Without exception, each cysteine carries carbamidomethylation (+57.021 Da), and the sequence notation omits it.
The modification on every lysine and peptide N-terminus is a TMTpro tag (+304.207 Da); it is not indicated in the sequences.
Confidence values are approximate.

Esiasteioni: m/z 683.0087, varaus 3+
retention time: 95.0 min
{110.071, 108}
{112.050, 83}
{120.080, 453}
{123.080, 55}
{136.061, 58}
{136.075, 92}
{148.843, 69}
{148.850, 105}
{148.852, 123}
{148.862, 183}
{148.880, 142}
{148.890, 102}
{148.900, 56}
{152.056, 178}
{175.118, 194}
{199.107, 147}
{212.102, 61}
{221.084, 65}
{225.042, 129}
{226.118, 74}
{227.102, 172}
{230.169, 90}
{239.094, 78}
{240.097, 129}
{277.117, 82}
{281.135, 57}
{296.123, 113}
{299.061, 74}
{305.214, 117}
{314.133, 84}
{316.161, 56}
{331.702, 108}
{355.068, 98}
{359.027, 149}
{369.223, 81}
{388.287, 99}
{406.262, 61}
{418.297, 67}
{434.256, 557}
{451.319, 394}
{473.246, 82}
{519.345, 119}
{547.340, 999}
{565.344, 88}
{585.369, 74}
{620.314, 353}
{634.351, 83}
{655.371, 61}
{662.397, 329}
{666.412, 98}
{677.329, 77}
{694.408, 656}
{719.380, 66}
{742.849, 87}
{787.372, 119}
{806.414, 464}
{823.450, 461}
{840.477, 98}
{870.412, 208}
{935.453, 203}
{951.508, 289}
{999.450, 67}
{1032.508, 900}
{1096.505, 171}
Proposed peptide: EIFEQPESVFNTM[Oxidation]R
Probability correct: 99%
Next best: n/a
Modified residues: oxidation on M13
Calculated mass: 2046.0053 Da
Error: -0.5 ppm
Matched intensity: 61%
Bond coverage: 9 of 13
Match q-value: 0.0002
Protein match: Glutamine--fructose-6-phosphate aminotransferase [isomerizing] 2 (Gfpt2, Q9Z2Z9)
Protein's organism: Mus musculus
Neutral mass: 2046.004 Da
Order not shown by the fragments: S8-N11, T12-M13
Explained peaks: {"b2": 547.34, "y9-64": 1032.51, "b3": 694.41, "b1": 434.26, "y7-64": 806.41, "b4": 823.45, "imm F": 120.08, "y5-64": 620.31, "b5": 951.51, "y7": 870.41, "y8-64": 935.45, "y1": 175.12, "y9": 1096.51, "a2": 519.35, "whole tag": 305.21, "int. PES-18": 296.12, "a3": 666.41, "int. PES": 314.13, "y4-64": 473.25, "precursor-17^3": 677.33, "y8": 999.45, "y6-64": 719.38, "a1": 406.26, "y3^2": 212.10}

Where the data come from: The origin of the sample is Mus musculus. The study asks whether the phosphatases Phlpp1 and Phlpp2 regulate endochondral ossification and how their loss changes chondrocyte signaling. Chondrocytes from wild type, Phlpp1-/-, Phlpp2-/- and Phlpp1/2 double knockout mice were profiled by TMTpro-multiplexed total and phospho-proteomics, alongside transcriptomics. Experimental condition: material: chondrocytes; extract: phosphopeptide enriched (Fe-NTA); fraction: 01. The peptides come from proteins digested with trypsin. MS/MS acquired on Orbitrap Fusion Lumos.